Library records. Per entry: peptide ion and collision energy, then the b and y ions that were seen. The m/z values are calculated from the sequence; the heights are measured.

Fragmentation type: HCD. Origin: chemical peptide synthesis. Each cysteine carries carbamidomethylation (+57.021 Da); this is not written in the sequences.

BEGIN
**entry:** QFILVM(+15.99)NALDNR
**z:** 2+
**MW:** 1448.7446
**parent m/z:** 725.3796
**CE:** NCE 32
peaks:
175.1190;10 y_1
276.1343;85 b_2
289.1619;100 y_2
389.2183;73 b_3
404.1888;23 y_3
425.1978;6 y_7²⁺
474.7320;7 y_8²⁺
502.3024;11 b_4
517.2729;24 y_4
531.2740;4 y_9²⁺
587.8161;2 y_10²⁺
588.3100;22 y_5
601.3708;2 b_5
702.3529;54 y_6
849.3883;90 y_7
948.4567;68 y_8
1061.5408;67 y_9
1174.6249;32 y_10
1321.6932;3 y_11
END

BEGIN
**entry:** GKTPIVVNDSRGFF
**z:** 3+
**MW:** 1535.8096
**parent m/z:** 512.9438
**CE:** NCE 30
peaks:
166.0863;23 y_1
186.1237;16 b_2
287.1714;9 b_3
298.6920;2 b_6²⁺
313.1547;2 y_2
384.2242;5 b_4
471.2274;4 y_8²⁺
497.3082;35 b_5
526.2772;2 y_4
596.3766;54 b_6
612.8384;2 b_12²⁺
613.3093;46 y_5
686.3726;3 b_13²⁺
695.4450;8 b_7
728.3362;35 y_6
842.3792;100 y_7
941.4476;31 y_8
1040.5160;4 y_9
END

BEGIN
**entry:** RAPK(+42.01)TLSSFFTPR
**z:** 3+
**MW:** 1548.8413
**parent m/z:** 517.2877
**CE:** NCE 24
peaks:
175.1190;1 y_1
228.1455;2 b_2
248.1555;10 b_4²⁺
260.6476;3 y_4²⁺
272.1717;11 y_2
298.6794;39 b_5²⁺
334.1818;12 y_5²⁺
355.2214;23 b_6²⁺
373.2194;25 y_3
377.6978;4 y_6²⁺
398.7374;33 b_7²⁺
421.2138;5 y_7²⁺
442.2534;4 b_8²⁺
477.7558;2 y_8²⁺
495.3038;18 b_4
515.7877;3 b_9²⁺
520.2878;88 y_4
589.3218;1 b_10²⁺
596.3515;71 b_5
639.8457;1 b_11²⁺
667.3562;46 y_5
709.4355;38 b_6
754.3882;62 y_6
796.4676;19 b_7
841.4203;100 y_7
883.4996;17 b_8
954.5043;11 y_8
1030.5680;9 b_9
1055.5520;6 y_9
END

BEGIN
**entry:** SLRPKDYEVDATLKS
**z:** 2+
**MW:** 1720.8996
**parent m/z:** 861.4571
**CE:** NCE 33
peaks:
201.1234;14 b_2
234.1448;97 y_2
347.2289;26 y_3
357.2245;71 b_3
448.2766;13 y_4
495.2562;12 b_8²⁺
519.3137;24 y_5
544.7904;26 b_9²⁺
602.3038;58 b_10²⁺
634.3406;15 y_6
637.8224;31 b_11²⁺
683.3484;16 y_12²⁺
688.3463;27 b_12²⁺
697.3992;74 b_6
817.9410;15 y_14²⁺
989.5051;50 b_8
1088.5735;20 b_9
1203.6005;100 b_10
1274.6376;30 b_11
1375.6852;41 b_12
1488.7693;41 b_13
END

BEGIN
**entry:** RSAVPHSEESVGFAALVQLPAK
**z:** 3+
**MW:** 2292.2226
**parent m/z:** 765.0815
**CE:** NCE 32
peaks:
147.1128;55 y_1
218.1499;12 y_2
315.2027;90 y_3
324.6824;41 b_6²⁺
368.1985;35 b_7²⁺
414.2459;94 b_4
428.2867;22 y_4
432.7198;33 b_8²⁺
497.2411;100 b_9²⁺
540.7571;75 b_10²⁺
556.3453;12 y_5
590.2913;12 b_11²⁺
618.8020;80 b_12²⁺
648.3576;43 b_6
655.4138;20 y_6
692.3362;20 b_13²⁺
727.8548;65 b_14²⁺
763.3734;57 b_15²⁺
819.9153;22 b_16²⁺
839.5349;16 y_8
869.4496;18 b_17²⁺
910.5720;24 y_9
1057.6405;16 y_10
1114.6619;43 y_11
1179.5753;16 b_11
1213.7303;14 y_12
1236.5967;16 b_12
1454.7023;14 b_14
END

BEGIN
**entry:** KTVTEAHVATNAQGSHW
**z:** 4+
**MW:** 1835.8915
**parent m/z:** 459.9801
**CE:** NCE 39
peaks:
205.0972;8 y_1
230.1499;8 b_2
243.6084;2 y_4²⁺
329.2183;6 b_3
342.1561;54 y_2
343.1562;10 y_6²⁺
384.2060;100 b_7²⁺
429.1881;15 y_3
430.2660;1 b_4
433.7402;44 b_8²⁺
451.2370;2 b_13³⁺
469.2587;47 b_9²⁺
486.2096;67 y_4
519.7825;18 b_10²⁺
559.3086;7 b_5
576.8040;15 b_11²⁺
612.3226;12 b_12²⁺
614.2681;4 y_5
630.3457;21 b_6
685.3052;3 y_6
767.4046;34 b_7
866.4730;6 b_8
937.5101;3 b_9
END

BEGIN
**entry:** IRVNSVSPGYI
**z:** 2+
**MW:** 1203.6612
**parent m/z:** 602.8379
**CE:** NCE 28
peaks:
132.1019;13 y_1
270.1924;2 b_2
295.1652;23 y_2
352.1867;3 y_3
378.7218;4 b_7²⁺
427.2481;3 b_8²⁺
449.2395;76 y_4
455.7589;9 b_9²⁺
483.3038;3 b_4
536.2715;16 y_5
537.2905;15 b_10²⁺
570.3358;3 b_5
669.4042;29 b_6
756.4363;100 b_7
910.5105;55 b_9
1073.5739;21 b_10
END

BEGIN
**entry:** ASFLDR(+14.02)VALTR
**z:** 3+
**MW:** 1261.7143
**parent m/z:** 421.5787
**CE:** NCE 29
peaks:
159.0764;9 b_2
175.1190;7 y_1
276.1666;1 y_2
365.2401;15 y_6²⁺
389.2507;3 y_3
422.7536;28 y_7²⁺
460.2878;6 y_4
479.2956;62 y_8²⁺
552.8298;100 y_9²⁺
559.3562;5 y_5
596.3458;63 y_10²⁺
END

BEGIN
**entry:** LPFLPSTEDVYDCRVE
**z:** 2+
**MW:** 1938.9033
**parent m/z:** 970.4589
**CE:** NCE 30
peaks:
211.1441;30 b_2
358.2125;100 b_3
403.2299;2 y_3
471.2966;24 b_4
563.2606;39 y_4
678.2875;4 y_5
735.3143;12 y_12²⁺
791.8563;4 y_13²⁺
841.3509;6 y_6
913.9169;3 y_15²⁺
940.4193;9 y_7
1055.4463;4 y_8
1184.4888;3 y_9
1285.5365;3 y_10
1372.5685;5 y_11
1469.6213;51 y_12
1582.7053;3 y_13
1729.7738;2 y_14
END

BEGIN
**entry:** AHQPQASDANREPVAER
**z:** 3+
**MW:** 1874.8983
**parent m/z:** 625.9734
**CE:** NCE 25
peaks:
209.1033;32 b_2
337.1619;32 b_3
521.2755;8 y_9²⁺
770.3792;100 y_14²⁺
834.4084;38 y_15²⁺
END

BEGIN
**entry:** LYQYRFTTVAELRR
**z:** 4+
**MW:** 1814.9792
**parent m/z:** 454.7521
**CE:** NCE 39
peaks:
166.1137;2 y_2²⁺
175.1190;100 y_1
222.6557;81 y_3²⁺
277.1547;5 b_2
287.1770;4 y_4²⁺
322.6956;15 y_5²⁺
331.2201;3 y_2
372.2298;12 y_6²⁺
416.9106;4 y_10³⁺
422.7536;12 y_7²⁺
444.3041;9 y_3
471.2650;22 y_11³⁺
473.2774;16 y_8²⁺
513.9512;54 y_12³⁺
546.8116;23 y_9²⁺
547.9631;1 b_13³⁺
568.3057;60 y_13³⁺
573.3467;8 y_4
644.3839;15 y_5
706.3939;2 y_11²⁺
724.3777;1 b_5
743.4523;3 y_6
770.4232;3 y_12²⁺
844.4999;1 y_7
END

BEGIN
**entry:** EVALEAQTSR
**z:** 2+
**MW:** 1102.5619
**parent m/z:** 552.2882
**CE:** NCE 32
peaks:
175.1190;5 y_1
229.1183;24 b_2
262.1510;6 y_2
300.1554;19 b_3
346.1721;2 y_6²⁺
363.1987;12 y_3
402.7141;2 y_7²⁺
413.2395;2 b_4
491.2572;17 y_4
562.2944;72 y_5
691.3369;100 y_6
804.4210;41 y_7
875.4581;82 y_8
END

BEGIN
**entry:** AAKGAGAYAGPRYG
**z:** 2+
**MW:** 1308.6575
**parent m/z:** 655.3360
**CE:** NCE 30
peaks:
143.0815;3 b_2
271.1765;7 b_3
328.1979;15 b_4
399.2350;18 b_5
456.2565;5 b_6
492.2565;4 y_4
527.2936;6 b_7
536.2883;5 b_12²⁺
549.2780;17 y_5
584.2989;100 y_12²⁺
619.8174;16 y_13²⁺
620.3151;29 y_6
690.3569;3 b_8
783.3784;24 y_7
854.4155;11 y_8
911.4370;46 y_9
982.4741;22 y_10
1039.4956;94 y_11
1167.5906;6 y_12
END